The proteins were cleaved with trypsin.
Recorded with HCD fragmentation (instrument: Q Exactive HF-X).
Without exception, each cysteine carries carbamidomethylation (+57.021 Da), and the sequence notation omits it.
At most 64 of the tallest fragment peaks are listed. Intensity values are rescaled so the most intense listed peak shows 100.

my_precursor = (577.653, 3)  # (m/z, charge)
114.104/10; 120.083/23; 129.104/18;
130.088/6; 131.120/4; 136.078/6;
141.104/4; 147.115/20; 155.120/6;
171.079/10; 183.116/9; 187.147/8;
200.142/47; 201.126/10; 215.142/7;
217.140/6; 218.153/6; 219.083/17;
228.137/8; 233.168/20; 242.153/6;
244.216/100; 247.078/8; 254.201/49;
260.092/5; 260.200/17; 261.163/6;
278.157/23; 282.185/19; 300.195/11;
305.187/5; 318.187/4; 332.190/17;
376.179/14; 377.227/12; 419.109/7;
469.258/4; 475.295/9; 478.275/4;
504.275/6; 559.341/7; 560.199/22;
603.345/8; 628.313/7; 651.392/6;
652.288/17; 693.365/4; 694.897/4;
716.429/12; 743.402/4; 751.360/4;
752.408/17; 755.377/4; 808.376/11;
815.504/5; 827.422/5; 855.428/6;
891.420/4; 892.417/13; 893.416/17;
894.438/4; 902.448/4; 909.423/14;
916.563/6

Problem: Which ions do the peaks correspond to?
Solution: y1 +K (147.115); y2 +I (260.200); y4 +ED (504.275); y5 +V (603.345); y6 +L (716.429); y7 +V (815.504); y12++ (694.897); y13++ +D (752.408); b2 +NI (228.137); y1-H2O (129.104); y1-NH3 (130.088); y13-H2O++ (743.402); a2 (200.142)

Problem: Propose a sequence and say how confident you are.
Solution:
  NIDTENKTVLVEDIK: confident, 99%
Likely also present: DMTGVGMMDAK (2+), giving y2 (218.153); b2 (247.078); y6 (652.288); y7 (751.360); y8 (808.376); y9 (909.423)